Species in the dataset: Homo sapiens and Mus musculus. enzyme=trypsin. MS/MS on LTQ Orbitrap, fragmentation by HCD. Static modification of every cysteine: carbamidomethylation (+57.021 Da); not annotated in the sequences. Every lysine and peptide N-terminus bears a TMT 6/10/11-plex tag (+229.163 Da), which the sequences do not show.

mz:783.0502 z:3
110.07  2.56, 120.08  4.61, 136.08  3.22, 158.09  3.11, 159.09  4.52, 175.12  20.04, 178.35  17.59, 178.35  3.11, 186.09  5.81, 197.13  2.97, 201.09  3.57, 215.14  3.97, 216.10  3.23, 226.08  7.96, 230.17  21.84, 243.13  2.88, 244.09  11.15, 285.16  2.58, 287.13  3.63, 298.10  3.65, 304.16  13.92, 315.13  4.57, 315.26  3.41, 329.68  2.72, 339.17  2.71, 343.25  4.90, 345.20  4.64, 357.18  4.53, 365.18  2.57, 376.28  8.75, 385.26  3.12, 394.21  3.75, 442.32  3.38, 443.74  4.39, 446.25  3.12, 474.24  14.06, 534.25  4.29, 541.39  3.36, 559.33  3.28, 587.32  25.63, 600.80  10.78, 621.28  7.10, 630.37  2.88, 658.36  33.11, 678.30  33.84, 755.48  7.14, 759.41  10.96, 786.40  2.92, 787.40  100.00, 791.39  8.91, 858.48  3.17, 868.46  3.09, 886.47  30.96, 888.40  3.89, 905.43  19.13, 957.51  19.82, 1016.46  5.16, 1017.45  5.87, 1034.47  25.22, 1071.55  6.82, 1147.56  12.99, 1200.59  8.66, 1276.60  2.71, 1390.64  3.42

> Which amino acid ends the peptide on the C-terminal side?
R, that is, arginine.

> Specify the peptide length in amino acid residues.
Residue count: 19.

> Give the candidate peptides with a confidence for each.
* DEIAEVANEIENLGSTEER	confident, 99%

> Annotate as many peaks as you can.
787.40 b5, 678.30 y6, 658.36 b4, 886.47 b6, 587.32 b3, 1034.47 y9, 230.17 intact tag, 175.12 y1, 957.51 b7, 905.43 y8, 474.24 b2, 304.16 y2, 1147.56 y10, 244.09 internal-NE, 759.41 a5, 791.39 y7, 1200.59 b9, 226.08 internal-NE-H2O, 621.28 y5, 1071.55 b8, 1017.45 y9-NH3, 186.09 internal-AN, 1016.46 y9-H2O, 345.20 b1, 315.13 internal-ANE, 357.18 internal-NEI, 534.25 y4, 215.14 internal-EI-CO, 888.40 y8-NH3, 287.13 y2-NH3, 201.09 internal-AE, 1390.64 y12, 559.33 a3, 216.10 internal-NE-CO, 858.48 a6, 446.25 a2, 158.09 y1-NH3, 868.46 b6-H2O, 243.13 internal-EI, 630.37 a4, 339.17 internal-NEI-H2O, 1276.60 y11, 285.16 internal-VAN

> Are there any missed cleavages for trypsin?
There are none.